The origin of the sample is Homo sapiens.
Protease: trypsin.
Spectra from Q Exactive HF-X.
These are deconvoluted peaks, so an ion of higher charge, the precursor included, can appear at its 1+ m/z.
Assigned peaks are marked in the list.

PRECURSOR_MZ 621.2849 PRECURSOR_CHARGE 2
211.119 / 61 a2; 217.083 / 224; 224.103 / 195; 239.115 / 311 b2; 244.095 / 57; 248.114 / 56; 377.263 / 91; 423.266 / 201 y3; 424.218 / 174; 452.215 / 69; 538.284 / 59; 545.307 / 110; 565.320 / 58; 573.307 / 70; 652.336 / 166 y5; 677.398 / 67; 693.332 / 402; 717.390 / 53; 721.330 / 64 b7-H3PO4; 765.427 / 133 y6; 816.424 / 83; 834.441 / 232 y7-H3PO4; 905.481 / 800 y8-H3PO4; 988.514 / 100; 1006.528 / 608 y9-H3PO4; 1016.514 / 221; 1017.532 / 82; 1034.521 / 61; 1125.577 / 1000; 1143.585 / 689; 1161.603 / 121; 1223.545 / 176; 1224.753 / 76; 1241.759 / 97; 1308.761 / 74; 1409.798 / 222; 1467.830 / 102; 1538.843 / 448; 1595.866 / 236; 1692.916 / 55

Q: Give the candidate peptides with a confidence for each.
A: HTAS[Phospho]INDLER[Label:13C(6)]
Assignment confidence: 0.99